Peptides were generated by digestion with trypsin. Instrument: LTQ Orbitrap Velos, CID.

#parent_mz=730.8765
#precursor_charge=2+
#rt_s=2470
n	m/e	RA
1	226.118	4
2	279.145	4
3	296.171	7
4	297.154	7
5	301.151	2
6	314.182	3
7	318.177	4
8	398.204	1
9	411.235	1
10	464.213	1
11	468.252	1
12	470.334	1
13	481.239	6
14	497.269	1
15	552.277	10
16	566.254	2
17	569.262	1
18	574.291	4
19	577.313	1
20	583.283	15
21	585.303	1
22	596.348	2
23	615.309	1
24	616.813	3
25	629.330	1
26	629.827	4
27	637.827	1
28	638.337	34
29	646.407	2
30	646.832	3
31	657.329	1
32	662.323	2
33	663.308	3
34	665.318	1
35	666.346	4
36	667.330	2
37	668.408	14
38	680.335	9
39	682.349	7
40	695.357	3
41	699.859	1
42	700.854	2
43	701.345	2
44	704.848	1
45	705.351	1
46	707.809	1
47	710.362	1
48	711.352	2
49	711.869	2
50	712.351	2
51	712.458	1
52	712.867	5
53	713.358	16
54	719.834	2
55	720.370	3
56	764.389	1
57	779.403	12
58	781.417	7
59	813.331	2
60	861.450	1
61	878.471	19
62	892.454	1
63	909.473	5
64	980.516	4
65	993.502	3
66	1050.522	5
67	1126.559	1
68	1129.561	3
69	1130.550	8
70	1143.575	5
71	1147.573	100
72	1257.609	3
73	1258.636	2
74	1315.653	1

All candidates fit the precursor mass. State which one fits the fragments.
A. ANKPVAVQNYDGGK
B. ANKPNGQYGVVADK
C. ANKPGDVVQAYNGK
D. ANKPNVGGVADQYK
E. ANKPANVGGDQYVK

C, namely ANKPGDVVQAYNGK. Series b and y, matched ions: 8 for A, 8 for B, 22 for C, 7 for D and 7 for E.

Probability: 99%
Fragment matches: [(296.171, "b3-H2O"), (297.154, "b3-NH3"), (301.151, "y3-NH3"), (314.182, "b3"), (318.177, "y3"), (398.204, "int(KPGD)"), (411.235, "b4"), (464.213, "y4-NH3"), (468.252, "b5"), (481.239, "y4"), (552.277, "y5"), (566.254, "b6-NH3"), (574.291, "y11(2+)"), (583.283, "b6"), (629.330, "y12-H2O(2+)"), (629.827, "y12-NH3(2+)"), (638.337, "y12(2+)"), (663.308, "y6-NH3"), (665.318, "b7-NH3"), (680.335, "y6"), (682.349, "b7"), (695.357, "y13(2+)"), (764.389, "b8-NH3"), (779.403, "y7"), (781.417, "b8"), (861.450, "y8-NH3"), (878.471, "y8"), (892.454, "b9-NH3"), (909.473, "b9"), (980.516, "b10"), (993.502, "y9"), (1050.522, "y10"), (1126.559, "b11-NH3"), (1129.561, "y11-H2O"), (1130.550, "y11-NH3"), (1143.575, "b11"), (1147.573, "y11"), (1257.609, "b12"), (1258.636, "y12-NH3")]